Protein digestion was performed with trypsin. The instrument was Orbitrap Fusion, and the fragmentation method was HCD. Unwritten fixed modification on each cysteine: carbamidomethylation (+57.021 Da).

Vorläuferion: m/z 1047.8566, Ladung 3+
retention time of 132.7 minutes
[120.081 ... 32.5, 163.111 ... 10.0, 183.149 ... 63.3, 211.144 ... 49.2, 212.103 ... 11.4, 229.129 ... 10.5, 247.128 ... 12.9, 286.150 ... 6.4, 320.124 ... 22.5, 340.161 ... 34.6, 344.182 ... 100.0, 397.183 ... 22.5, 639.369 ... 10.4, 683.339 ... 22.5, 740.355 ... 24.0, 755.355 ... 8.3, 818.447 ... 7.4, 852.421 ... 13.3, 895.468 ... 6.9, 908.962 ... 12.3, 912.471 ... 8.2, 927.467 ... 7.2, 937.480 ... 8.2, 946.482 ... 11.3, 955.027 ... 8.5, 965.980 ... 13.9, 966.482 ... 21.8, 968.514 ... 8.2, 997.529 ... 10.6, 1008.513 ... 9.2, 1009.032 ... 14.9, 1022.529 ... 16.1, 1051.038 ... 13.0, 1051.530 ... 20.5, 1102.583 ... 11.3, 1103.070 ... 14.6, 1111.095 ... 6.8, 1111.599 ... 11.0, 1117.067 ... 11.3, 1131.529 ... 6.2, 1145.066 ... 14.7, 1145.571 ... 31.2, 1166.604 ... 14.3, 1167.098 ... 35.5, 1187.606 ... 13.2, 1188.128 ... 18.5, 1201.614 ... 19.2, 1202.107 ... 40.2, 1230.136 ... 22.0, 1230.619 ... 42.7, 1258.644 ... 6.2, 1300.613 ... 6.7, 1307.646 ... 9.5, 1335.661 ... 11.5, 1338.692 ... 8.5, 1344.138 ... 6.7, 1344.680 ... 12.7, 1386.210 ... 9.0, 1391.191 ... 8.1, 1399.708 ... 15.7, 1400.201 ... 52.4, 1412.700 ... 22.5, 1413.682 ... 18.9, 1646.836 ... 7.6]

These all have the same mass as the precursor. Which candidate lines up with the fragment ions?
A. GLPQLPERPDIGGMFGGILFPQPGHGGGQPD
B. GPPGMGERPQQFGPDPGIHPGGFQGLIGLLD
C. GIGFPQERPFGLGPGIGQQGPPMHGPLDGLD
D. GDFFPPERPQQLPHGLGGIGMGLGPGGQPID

Answer: D
The matched b and y ions number 0 for A, 2 for B, 3 for C and 18 for D.

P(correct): 99%
Fragment annotation: 344.182: y3, 1202.107: b23 2+ iso1, 340.161: internal PGGQ, 120.081: immonium F, 1145.571: b22 2+ iso1, 740.355: y8, 1412.700: b12, 683.339: y7, 320.124: b3, 1230.136: b24 2+, 966.482: b18 2+ iso1, 1201.614: b23 2+, 1022.529: b19 2+, 1399.708: b28 2+, 1145.066: b22 2+, 965.980: b18 2+, 852.421: b15 2+, 1051.038: b20 2+, 247.128: y2, 908.962: b16 2+, 1335.661: b27 2+, 212.103: internal GPG, 1307.646: y15-H2O, 937.480: b17 2+, 1391.191: b28-NH3 2+, 1646.836: b14